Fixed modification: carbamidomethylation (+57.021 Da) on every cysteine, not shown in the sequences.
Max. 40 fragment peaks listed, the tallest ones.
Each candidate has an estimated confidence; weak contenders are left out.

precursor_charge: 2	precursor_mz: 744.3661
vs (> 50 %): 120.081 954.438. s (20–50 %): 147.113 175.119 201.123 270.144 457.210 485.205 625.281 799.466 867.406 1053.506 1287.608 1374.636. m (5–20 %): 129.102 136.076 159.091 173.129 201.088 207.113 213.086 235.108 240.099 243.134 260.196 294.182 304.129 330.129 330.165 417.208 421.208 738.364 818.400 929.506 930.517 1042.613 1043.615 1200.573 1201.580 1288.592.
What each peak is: {"y1 +K": 147.113, "y2 +F": 294.182, "y5 +SDE": 625.281, "y6 +I": 738.364, "y7 +E": 867.406, "y8 +S": 954.438, "y9 +V": 1053.506, "y10 +F": 1200.573, "y11 +S": 1287.608, "y12 +S": 1374.636, "b2 +IS": 201.123, "y1-H2O": 129.102, "b3-H2O": 270.144, "b4-H2O": 417.208, "a2": 173.129, "int SF-CO": 207.113, "int SF": 235.108, "int EI": 243.134, "int SEI": 330.165, "int SSFV": 421.208, "immonium F": 120.081, "y10 isotope": 1201.580}
Candidate peptides: {"ISSFVSEISDEFK": "confident, 99%"}
PTMs: none
Molecular formula: C67H102N14O24
Theoretical neutral mass: 1486.7191 Da
Error: -1.0 ppm
Explained intensity: 67%
Organism: Homo sapiens
Order taken from the database: S9-E11

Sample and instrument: The sample comes from Homo sapiens. Experimental condition: run type: fraction series; strain: Hep3B; material: cells; health: hepatocellular carcinoma; method: Q Exactive, data-dependent LC-MS/MS; fraction: fraction 6. Fragmentation mode: HCD.